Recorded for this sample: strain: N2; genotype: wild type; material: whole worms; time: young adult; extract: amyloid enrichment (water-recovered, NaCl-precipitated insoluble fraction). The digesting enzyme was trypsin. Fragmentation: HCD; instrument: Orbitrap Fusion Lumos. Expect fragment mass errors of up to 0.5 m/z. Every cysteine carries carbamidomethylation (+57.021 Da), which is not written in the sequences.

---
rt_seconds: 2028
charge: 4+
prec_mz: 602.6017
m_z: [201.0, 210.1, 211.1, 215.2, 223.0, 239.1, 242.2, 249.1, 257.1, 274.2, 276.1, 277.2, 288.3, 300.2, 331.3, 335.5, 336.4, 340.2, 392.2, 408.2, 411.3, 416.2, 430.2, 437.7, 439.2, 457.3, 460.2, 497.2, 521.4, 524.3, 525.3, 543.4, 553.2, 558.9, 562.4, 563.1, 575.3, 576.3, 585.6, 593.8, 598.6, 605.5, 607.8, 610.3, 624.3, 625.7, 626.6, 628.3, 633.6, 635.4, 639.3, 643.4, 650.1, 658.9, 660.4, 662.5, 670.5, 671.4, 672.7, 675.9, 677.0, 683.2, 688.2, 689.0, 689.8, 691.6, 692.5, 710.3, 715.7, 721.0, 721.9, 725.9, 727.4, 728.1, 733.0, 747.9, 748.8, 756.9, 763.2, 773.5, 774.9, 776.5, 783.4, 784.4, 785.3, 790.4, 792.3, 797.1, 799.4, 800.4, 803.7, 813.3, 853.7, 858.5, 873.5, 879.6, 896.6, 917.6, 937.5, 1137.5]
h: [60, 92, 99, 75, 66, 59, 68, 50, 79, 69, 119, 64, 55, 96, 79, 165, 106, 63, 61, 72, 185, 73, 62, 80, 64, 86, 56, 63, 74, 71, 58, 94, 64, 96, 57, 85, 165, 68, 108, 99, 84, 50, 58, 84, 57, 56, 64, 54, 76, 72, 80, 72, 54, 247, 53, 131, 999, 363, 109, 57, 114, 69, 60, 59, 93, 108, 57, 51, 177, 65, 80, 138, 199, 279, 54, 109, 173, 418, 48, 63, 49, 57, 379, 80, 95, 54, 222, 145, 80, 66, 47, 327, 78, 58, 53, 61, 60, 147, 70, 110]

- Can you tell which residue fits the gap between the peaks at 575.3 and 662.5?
  The step is 87.2; serine (S) has residue mass 87.0 and matches it.

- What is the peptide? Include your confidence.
  FKTVVSYETSKLQILPLEAIK
Certainty: very strong

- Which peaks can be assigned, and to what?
  b(2) = 276.1, y(3) = 331.3, y(4) = 460.2, b(5) = 575.3, b(5) isotope = 576.3, y(11)++ = 633.6, b(6) = 662.5, y(6) = 670.5, y(6) isotope = 671.4, y(12)++ = 677.0, y(13)++ = 727.4, b(13)++ = 756.9, y(7) = 783.4, y(7) isotope = 784.4, y(14)++ = 792.3, b(14)++ = 813.3, y(15)++ = 873.5, y(8) = 896.6, b(8)-NH3 = 937.5, y(10) = 1137.5

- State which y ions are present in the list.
  y3, y4, y6, y7, y8, y10, y11, y12, y13, y14 and y15.

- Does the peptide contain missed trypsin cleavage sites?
  Cleavage did not occur after K2 and K11; the total is 2.